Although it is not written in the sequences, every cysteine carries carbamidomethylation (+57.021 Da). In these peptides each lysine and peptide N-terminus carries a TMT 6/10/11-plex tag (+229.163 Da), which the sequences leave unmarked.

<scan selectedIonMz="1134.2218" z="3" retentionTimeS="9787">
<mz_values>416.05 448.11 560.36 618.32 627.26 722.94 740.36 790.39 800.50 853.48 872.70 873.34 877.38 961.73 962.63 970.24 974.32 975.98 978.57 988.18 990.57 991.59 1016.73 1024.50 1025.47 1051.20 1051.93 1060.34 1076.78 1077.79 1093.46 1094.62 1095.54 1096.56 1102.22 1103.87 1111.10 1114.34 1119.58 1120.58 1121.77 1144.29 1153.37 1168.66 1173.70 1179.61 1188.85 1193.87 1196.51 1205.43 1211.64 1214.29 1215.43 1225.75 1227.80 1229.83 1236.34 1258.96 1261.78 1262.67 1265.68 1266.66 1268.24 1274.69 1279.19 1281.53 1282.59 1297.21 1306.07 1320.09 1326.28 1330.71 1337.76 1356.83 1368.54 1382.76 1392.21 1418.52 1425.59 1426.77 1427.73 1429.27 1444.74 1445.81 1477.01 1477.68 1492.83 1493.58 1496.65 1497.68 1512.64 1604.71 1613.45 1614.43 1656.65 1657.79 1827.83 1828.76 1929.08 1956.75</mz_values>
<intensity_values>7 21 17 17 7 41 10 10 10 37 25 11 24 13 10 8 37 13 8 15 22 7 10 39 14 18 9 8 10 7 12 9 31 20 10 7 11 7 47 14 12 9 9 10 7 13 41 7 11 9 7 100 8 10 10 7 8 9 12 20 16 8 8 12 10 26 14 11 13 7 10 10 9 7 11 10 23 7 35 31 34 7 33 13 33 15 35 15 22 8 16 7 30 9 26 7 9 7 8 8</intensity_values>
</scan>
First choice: WPNLIHEPLDQGN(+0.98)CAGSWAFSTAAVASDR, toss-up, 55%; else WPNLIHEPLDQ(+0.98)GNCAGSWAFSTAAVASDR, long shot, 15%; else WPNLIHEPLDQGNCAGSWAFSTAAVASDR as its M+1 isotope, long shot, 10%; else something unlisted, long shot, 20%
Observed mass: 3399.644 Da
Assignments, assuming the first: 1119.58 [b7] | 722.94 [b10++] | 1188.85 [b19++] | 1024.50 [y10] | 853.48 [b5] | 1425.59 [y14] | 1492.83 [y28++] | 1427.73 [b24++] | 1444.74 [b10 or y27++] | 1477.01 [b25++] | 1095.54 [y11] | 1426.77 [y14 isotope] | 1656.65 [y16] | 1281.53 [y12] | 877.38 [y9] | 1392.21 [b23++] | 990.57 [b6] | 1496.65 [y15] | 448.11 [y4] | 1262.67 [b20++] | 1096.56 [y11 isotope] | 560.36 [b7++] | 618.32 [y6] | 1265.68 [y24-H2O++] | 1512.64 [b26++] | 1025.47 [y10 isotope] | 1282.59 [y12 isotope] | 1120.58 [b7 isotope] | 1306.07 [b21++] | 1093.46 [y21++] | 1274.69 [y24++] | 1368.54 [y13] | 1297.21 [b21-H2O++] | 790.39 [y8] | 740.36 [b4] | 1153.37 [b18++] | 1060.34 [b17++] | 1956.75 [y19] | 1497.68 [y15 isotope] | 1356.83 [b22++] | 627.26 [b3] | 991.59 [b6 isotope] | 1604.71 [b28-H2O++] | 1657.79 [y16 isotope]

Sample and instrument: Organism(s): Homo sapiens. Proteins were proteolysed with trypsin. Mass spectrometer Orbitrap Fusion, fragmentation CID. Expect fragment mass errors of up to 0.5 m/z.